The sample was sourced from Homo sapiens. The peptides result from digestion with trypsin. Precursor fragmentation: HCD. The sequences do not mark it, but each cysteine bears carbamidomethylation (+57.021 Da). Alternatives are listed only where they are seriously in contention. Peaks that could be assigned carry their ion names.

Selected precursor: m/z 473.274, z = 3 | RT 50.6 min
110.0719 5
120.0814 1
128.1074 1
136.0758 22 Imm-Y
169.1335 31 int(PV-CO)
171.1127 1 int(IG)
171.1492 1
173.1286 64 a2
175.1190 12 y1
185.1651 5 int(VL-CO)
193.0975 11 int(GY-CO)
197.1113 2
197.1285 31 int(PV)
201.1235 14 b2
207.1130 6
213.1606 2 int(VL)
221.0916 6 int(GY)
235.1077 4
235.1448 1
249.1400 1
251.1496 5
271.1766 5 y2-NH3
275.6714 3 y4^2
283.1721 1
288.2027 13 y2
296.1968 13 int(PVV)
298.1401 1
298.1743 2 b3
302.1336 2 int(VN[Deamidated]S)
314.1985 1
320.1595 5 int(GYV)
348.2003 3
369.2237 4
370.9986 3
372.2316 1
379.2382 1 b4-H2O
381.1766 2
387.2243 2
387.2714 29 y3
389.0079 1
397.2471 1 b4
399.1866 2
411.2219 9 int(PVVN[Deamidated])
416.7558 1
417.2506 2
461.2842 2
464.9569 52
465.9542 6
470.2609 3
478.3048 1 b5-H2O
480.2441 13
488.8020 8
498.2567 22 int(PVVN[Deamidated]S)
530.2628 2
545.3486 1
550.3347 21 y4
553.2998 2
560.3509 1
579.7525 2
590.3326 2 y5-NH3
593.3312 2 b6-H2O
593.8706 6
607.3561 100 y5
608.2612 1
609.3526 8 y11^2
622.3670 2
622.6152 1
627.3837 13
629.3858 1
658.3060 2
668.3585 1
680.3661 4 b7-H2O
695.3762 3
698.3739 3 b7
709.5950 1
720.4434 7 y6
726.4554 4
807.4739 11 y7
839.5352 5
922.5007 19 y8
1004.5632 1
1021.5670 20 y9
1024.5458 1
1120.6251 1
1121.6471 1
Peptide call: SLPVVN[Deamidated]SIGYVLR 99%
Modifications: deamidation on N6
Elemental formula: C65H108N16O19
Share of listed intensity explained: 73%
Backbone bonds with an ion: 11 of 12
Species: Homo sapiens
Measured neutral mass: 1416.800 Da
Order taken from the database: S1-L2